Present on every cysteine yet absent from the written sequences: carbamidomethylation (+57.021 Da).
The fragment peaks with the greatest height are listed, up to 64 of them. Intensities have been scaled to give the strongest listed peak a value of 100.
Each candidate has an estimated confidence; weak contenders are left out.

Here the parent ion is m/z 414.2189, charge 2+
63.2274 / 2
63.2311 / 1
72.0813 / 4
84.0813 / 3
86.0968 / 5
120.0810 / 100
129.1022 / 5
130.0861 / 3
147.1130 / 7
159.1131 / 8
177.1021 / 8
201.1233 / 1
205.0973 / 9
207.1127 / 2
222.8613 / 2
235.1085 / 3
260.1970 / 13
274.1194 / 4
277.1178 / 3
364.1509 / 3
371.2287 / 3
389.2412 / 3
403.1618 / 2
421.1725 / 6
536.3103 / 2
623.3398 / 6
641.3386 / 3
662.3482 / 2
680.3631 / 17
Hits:
1. FGSFELK [almost certain]
Calculated mass: 826.4225 Da
Precursor error: +0.9 ppm
Share of listed intensity explained: 90%
Bond coverage: 6 of 6
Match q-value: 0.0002
Peak annotations: 147.1130 y1; 260.1970 y2; 389.2412 y3; 536.3103 y4; 623.3398 y5; 680.3631 y6; 205.0973 b2; 129.1022 y1-H2O; 130.0861 y1-NH3; 371.2287 y3-H2O; 662.3482 y6-H2O; 274.1194 b3-H2O; 177.1021 a2; 207.1127 internal SF-CO; 235.1085 internal SF; 277.1178 internal FE; 364.1509 internal SFE; 421.1725 internal GSFE; 84.0813 immonium K-NH3; 86.0968 immonium L/I; 120.0810 immonium F

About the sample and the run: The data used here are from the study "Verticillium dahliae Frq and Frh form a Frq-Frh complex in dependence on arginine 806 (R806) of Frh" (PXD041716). Derived from Verticillium dahliae JR2. Recorded for this sample: strain: JR2; material: mycelium; medium: simulated xylem medium; time: 2 days; extract: GFP pull-down eluate. Enzyme: trypsin. Mass spectrometer: Q Exactive HF. Note that fragments of known charge are reported as if singly charged.